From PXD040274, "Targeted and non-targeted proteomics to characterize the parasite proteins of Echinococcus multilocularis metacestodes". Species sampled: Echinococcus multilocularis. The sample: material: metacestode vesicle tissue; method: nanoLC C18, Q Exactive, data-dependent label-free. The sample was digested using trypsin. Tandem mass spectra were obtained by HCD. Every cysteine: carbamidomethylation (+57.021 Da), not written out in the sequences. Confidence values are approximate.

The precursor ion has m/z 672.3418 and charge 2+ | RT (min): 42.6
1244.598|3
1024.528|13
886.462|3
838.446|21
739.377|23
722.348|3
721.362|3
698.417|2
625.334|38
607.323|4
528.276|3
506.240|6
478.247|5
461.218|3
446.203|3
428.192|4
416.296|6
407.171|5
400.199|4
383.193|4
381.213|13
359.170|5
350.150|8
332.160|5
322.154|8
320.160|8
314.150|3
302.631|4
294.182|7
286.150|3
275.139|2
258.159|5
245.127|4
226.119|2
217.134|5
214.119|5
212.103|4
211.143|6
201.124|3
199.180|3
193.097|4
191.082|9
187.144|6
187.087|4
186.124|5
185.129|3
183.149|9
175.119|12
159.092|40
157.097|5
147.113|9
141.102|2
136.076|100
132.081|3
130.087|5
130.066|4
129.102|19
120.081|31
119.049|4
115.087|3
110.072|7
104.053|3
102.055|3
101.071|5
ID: VGYWVNPFSFK, probability 99%
Calculated mass: 1342.6710 Da | Bond coverage: 10 of 10 | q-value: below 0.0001 | Precursor neutral mass: 1342.669 Da
Labelled peaks:
- 136.076: Imm-Y
- 159.092: Imm-W
- 625.334: y5
- 120.081: Imm-F
- 739.377: y6
- 838.446: y7
- 129.102: a2
- 381.213: y3
- 1024.528: y8
- 147.113: y1
- 320.160: b3
- 322.154: int(YW-CO)
- 350.150: int(YW)
- 294.182: y2
- 506.240: b4
- 332.160: int(PFS)
- 217.134: int(PF-CO)
- 407.171: int(GYW)
- 157.097: b2
- 359.170: int(NPF)
- 478.247: a4
- 186.124: int(VN-CO)
- 130.087: y1-NH3
- 214.119: int(VN)
- 245.127: int(PF)
- 400.199: int(WVN)
- 607.323: y5-H2O
- 212.103: int(NP)
- 528.276: y4
- 314.150: int(PFS-H2O)
- 1244.598: y10
- 722.348: y6-NH3
- 721.362: y6-H2O
- 446.203: int(NPFS)